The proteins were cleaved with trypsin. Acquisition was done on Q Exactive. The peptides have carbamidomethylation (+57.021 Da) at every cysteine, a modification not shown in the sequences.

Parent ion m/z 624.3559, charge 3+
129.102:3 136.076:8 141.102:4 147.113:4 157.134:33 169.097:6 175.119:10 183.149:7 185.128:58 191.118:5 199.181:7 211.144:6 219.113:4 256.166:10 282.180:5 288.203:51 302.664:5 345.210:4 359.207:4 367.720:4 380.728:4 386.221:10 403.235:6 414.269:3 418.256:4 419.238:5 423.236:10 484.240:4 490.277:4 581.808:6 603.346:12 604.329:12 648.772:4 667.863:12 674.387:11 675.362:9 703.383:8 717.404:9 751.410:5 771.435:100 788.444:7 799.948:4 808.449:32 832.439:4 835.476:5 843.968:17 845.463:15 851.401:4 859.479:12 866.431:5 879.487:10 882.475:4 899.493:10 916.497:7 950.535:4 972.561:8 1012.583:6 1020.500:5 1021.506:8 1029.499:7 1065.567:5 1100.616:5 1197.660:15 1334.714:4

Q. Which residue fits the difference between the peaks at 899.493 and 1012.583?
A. The interval measures 113.090 and matches leucine or isoleucine (L/I), residue mass 113.084.

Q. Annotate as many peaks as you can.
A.
175.119	y1 +R
288.203	y2 +L
603.346	y5 +SLD
771.435	y7 +PA
386.221	y7^2+
899.493	y8 +Q
1012.583	y9 +I
1334.714	y12 +HGQ
667.863	y12^2+
703.383	y13^2+ +A
808.449	y15^2+ +PL
843.968	y16^2+ +A
879.487	y17^2+ +A
185.128	b2 +LA
256.166	b3 +A
859.479	b9
972.561	b10 +I
1100.616	b11 +Q
882.475	y8-NH3
751.410	y14-NH3^2+
157.134	a2
141.102	internal AP-CO
169.097	internal AP
183.149	internal PL-CO
211.144	internal PL
282.180	internal APL
419.238	internal PLAH
484.240	internal PASLD

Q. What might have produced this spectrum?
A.
  LAAPLAHGQIQPASLDLR | secure

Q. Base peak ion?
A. m/z 771.435 represents y7, namely the last 7 residues (PASLDLR), charge 1+.

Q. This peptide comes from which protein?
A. 2'-deoxycytidine 5'-triphosphate deaminase (F7D13_01490, A0ABX6EDP8, Methylocystis rosea), residues 40 to 57.